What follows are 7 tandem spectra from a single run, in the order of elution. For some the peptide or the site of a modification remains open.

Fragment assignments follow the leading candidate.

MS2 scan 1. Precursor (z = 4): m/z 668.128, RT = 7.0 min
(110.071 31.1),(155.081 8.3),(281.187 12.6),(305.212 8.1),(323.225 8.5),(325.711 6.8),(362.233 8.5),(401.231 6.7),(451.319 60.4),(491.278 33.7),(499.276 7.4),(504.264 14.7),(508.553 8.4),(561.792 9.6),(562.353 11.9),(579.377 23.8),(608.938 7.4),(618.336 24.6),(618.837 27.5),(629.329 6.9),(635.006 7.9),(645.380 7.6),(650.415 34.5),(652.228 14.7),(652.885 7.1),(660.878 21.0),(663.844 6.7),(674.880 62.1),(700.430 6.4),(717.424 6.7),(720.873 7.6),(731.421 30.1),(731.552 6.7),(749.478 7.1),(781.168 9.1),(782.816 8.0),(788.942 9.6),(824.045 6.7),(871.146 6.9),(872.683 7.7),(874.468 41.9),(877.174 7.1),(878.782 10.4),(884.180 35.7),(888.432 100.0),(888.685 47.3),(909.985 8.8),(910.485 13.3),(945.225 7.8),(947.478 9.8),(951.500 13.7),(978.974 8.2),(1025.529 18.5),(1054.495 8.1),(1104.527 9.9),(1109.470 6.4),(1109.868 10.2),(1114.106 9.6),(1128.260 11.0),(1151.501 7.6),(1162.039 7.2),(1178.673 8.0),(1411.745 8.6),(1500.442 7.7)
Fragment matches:
  110.071 Imm-H
  305.212 cleaved tag
  325.711 y3^2
  451.319 y1
  491.278 b2
  504.264 b8-H2O^2
  561.792 b9^2
  562.353 y2-NH3
  579.377 y2
  618.336 b10^2
  618.837 b10^2 M+1
  650.415 y3
  660.878 y10^2
  674.880 b11^2
  731.421 b12^2
  749.478 y4
  874.468 b15^2
  909.985 b16^2
  910.485 b16^2 M+1
  951.500 b17-H2O^2
  1025.529 b8
Matches:
  [+304.2071]-ADPAAASHPLLLNGDATVAQK[+304.2071] with an M+1 precursor, probability 99%
Calculated mass: 2667.4841 Da
Share of listed intensity explained: 49%

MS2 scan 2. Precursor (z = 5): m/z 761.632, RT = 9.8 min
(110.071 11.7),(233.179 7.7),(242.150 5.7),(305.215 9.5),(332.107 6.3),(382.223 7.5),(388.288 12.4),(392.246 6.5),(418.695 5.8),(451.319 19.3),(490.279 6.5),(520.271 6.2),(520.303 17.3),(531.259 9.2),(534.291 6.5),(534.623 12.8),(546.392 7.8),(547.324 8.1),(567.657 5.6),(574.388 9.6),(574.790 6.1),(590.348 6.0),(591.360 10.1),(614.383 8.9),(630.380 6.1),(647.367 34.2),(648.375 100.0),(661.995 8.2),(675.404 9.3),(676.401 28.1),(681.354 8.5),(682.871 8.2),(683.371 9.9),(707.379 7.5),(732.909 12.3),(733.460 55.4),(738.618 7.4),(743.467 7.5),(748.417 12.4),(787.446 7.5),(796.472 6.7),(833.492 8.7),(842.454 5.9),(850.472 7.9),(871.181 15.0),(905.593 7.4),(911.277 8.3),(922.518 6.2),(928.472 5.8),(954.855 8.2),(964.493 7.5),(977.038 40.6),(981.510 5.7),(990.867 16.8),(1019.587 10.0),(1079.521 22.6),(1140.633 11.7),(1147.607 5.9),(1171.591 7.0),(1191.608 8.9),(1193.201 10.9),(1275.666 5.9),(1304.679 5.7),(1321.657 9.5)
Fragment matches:
  110.071 Imm-H
  305.215 cleaved tag
  332.107 int. TDD
  392.246 b1
  451.319 y1
  490.279 int. PGVVH
  520.303 b2
  534.291 y11^3
  534.623 y11^3 M+1
  682.871 y9^2
  683.371 y9^2 M+1
  748.417 b4
  833.492 y17^3
  850.472 y12^2
  871.181 y18^3
  922.518 y5
  964.493 b6
  977.038 y15^2
  1079.521 b7
  1193.201 y16^2
Matches:
  [+304.2071]-SQVETDDLILK[+304.2071]PGVVHVIDVDRGEEK[+304.2071] with an M+1 precursor, probability 99%
Calculated mass: 3802.1298 Da
Share of listed intensity explained: 31%

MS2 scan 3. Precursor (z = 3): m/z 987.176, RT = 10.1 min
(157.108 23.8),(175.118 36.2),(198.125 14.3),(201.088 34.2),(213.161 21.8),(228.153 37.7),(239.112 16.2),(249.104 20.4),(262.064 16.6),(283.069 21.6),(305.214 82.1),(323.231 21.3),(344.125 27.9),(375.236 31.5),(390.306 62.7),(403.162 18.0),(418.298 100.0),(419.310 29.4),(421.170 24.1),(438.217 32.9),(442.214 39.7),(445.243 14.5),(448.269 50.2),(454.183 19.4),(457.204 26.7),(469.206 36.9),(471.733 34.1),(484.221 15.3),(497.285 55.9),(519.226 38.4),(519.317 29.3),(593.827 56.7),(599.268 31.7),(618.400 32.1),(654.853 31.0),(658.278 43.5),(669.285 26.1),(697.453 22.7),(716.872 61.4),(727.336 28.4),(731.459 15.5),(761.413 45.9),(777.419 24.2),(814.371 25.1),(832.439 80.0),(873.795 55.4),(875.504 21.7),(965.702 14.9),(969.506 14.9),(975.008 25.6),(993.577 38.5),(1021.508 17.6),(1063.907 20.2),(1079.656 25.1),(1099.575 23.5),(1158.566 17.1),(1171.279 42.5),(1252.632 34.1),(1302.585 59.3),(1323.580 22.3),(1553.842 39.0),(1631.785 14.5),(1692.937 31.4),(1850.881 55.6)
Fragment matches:
  157.108 y1-H2O
  175.118 y1
  305.214 cleaved tag
  344.125 int. PMD
  390.306 a1
  418.298 b1
  445.243 int. PFLS
  457.204 y4-NH3
  497.285 y6^2
  618.400 a3
  654.853 y9^2
  761.413 b4
  832.439 y12-NH3^2
  969.506 y14^2
  993.577 y6
  1099.575 y16^2
Matches:
  [+304.2071]-IPMDIM[+15.9949]EQQPFLSDSK[+304.2071]PSDR with an M+1 precursor, probability 55%

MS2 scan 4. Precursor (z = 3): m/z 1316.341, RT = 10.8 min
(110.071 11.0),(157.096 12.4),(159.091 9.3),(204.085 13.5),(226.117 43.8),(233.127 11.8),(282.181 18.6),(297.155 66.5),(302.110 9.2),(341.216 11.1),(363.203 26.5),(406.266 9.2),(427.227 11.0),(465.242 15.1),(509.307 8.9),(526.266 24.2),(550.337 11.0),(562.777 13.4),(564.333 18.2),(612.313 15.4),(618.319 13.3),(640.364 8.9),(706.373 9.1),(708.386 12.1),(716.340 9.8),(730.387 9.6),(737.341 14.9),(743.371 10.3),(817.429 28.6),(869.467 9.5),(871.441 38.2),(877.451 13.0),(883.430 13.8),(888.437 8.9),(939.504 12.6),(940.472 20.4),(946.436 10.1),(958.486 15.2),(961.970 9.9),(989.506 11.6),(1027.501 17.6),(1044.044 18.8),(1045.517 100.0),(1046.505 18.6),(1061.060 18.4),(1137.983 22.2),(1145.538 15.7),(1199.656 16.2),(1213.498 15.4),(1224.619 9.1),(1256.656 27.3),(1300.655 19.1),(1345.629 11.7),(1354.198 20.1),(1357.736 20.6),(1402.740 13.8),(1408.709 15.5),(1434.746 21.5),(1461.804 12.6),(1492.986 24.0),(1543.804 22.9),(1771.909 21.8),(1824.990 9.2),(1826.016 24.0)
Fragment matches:
  282.181 int. PAL
  297.155 int. APQ
  363.203 int. PPPA
  406.266 b1
  526.266 int. PPAPY
  564.333 b3
  708.386 b5
  817.429 y7
  871.441 b6
  888.437 y8
  939.504 y19-H2O^2
  940.472 b7-H2O
  958.486 b7
  989.506 y9
  1027.501 b8-H2O
  1045.517 b8
  1061.060 y21^2
  1199.656 y11
  1256.656 y12
  1354.198 y27^2
  1402.740 y28^2
  1543.804 y15
  1824.990 y18
Matches:
  [+304.2071]-TSAGSYSSPPPAPYSAPQAPALSVTGPITANSEQIAR with an M+1 precursor, probability 90%
Calculated mass: 3945.0081 Da
Share of listed intensity explained: 48%

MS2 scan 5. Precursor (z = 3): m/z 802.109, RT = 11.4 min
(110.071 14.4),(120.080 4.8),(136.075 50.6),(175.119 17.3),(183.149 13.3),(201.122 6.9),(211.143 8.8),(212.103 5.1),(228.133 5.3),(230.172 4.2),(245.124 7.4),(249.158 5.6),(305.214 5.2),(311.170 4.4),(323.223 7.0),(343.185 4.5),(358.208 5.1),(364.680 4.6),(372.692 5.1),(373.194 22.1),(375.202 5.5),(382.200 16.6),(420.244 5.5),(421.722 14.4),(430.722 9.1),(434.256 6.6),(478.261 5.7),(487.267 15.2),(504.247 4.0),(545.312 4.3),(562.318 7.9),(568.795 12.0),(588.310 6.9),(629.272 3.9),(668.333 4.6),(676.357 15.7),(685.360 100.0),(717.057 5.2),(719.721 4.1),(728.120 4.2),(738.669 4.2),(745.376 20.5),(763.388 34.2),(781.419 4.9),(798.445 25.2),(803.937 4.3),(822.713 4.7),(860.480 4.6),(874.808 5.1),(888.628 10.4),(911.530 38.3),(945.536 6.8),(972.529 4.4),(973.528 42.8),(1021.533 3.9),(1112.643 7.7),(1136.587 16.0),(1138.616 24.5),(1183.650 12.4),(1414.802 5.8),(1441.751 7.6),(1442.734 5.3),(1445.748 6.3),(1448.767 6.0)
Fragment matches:
  136.075 Imm-Y
  175.119 y1
  183.149 int. PI-CO
  201.122 int. IS
  211.143 int. PI
  212.103 int. PGG
  228.133 int. GVA
  305.214 cleaved tag
  311.170 int. PGGV
  343.185 y7^2
  375.202 y3
  434.256 b1
  562.318 b2
  588.310 y6
  668.333 y7-NH3
  676.357 b3
  685.360 y7
  745.376 b4-H2O
  763.388 b4
  781.419 y8-NH3
  798.445 y8
  911.530 y9
  945.536 a6
  973.528 b6
  1136.587 b7
Matches:
  [+304.2071]-EQNSPIYISRIIPGGVAER with an M+1 precursor, probability 75%
  [+304.2071]-EQNSPIYISRIIPGGIADR with an M+1 precursor, probability 10%

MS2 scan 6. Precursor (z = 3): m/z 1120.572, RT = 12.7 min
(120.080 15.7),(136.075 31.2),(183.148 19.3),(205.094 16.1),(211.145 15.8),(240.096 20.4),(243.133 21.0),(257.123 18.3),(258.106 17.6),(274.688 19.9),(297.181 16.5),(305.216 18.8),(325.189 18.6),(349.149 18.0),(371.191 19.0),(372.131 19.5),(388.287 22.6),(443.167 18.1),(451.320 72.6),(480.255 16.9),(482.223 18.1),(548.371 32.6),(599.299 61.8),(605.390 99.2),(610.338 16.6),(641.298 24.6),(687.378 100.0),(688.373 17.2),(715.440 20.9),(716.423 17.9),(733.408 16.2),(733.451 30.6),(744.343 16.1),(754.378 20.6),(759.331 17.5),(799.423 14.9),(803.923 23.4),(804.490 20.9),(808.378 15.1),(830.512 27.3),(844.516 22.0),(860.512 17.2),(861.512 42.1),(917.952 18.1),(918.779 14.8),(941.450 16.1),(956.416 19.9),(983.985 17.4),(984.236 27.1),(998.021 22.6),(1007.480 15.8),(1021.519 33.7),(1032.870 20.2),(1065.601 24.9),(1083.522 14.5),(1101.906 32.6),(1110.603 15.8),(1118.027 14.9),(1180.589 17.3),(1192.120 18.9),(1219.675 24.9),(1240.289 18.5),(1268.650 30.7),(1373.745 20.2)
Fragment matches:
  120.080 Imm-F
  136.075 Imm-Y
  183.148 int. PI-CO
  211.145 int. PI
  240.096 int. EQ-H2O
  243.133 b2
  257.123 int. QGA
  258.106 int. EQ
  274.688 y2^2
  305.216 cleaved tag
  325.189 int. NPI
  349.149 int. YQG
  371.191 int. LEQ
  372.131 int. C[+57.0215]NP
  451.320 y1
  482.223 b4-H2O
  548.371 y2
  599.299 b5
  605.390 y3
  610.338 y10^2
  687.378 y12^2
  715.440 y4-H2O
  716.423 y4-NH3
  733.451 y4
  759.331 b6
  804.490 y5
  861.512 y6
  1065.601 y8
  1083.522 b9
  1219.675 y10
  1373.745 y12
Matches:
  ELEQVC[+57.0215]NPIISGLYQGAGGPGPGGFGAQGPK[+304.2071], probability 90%
Calculated mass: 3358.6941 Da
Share of listed intensity explained: 58%

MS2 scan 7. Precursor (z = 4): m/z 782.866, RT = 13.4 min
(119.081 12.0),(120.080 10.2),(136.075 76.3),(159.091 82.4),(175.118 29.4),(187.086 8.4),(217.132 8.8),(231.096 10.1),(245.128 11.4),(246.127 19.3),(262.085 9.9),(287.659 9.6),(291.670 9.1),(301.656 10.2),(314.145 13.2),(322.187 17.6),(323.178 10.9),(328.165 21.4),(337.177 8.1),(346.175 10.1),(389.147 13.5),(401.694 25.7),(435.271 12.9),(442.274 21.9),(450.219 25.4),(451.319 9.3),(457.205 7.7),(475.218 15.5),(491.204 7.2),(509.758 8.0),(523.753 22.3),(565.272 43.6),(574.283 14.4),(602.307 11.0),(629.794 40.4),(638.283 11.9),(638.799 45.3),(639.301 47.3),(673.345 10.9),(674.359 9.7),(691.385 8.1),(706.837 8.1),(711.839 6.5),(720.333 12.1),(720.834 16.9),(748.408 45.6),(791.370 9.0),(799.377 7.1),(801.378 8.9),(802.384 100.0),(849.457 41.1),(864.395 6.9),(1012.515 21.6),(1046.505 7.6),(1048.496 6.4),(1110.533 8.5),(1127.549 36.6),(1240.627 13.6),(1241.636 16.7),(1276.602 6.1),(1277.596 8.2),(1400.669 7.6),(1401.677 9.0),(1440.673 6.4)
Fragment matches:
  120.080 Imm-F
  136.075 Imm-Y
  159.091 Imm-W
  175.118 y1
  217.132 int. PF-CO
  231.096 int. TE
  245.128 int. PF
  262.085 int. TC[+57.0215]
  301.656 b2^2
  314.145 int. GQQ
  322.187 y2
  328.165 b3-H2O^2
  337.177 b3^2
  346.175 int. PFT
  389.147 int. C[+57.0215]ID
  401.694 b4^2
  435.271 y3
  442.274 b1
  450.219 b5^2
  475.218 int. EPFT
  523.753 b6^2
  565.272 b7-H2O^2
  574.283 b7^2
  602.307 b2
  629.794 b8-H2O^2
  638.283 int. PFTEY
  638.799 b8^2
  639.301 b8^2 M+1
  673.345 b3
  674.359 y5-NH3
  691.385 y5
  720.333 b9^2
  720.834 b9^2 M+1
  748.408 y6
  802.384 b4
  849.457 y7
  1012.515 y8
  1046.505 b6
  1110.533 y9-NH3
  1127.549 y9
  1240.627 y10
  1241.636 y10 M+1
  1276.602 b8
  1277.596 b8 M+1
  1400.669 y11
  1401.677 y11 M+1
Matches:
  [+304.2071]-HC[+57.0215]AEPFTEYWTC[+57.0215]IDYTGQQLFR with an M+2 precursor, probability 99%
Calculated mass: 3125.4336 Da
Share of listed intensity explained: 87%

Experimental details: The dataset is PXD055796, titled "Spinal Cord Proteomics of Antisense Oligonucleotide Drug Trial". Material from Homo sapiens was analysed. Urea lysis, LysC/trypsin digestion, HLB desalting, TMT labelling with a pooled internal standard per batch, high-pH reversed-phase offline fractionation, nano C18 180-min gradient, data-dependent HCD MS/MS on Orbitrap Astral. Enzymatic digestion was performed using trypsin. Recorded with HCD fragmentation (instrument: Orbitrap Astral).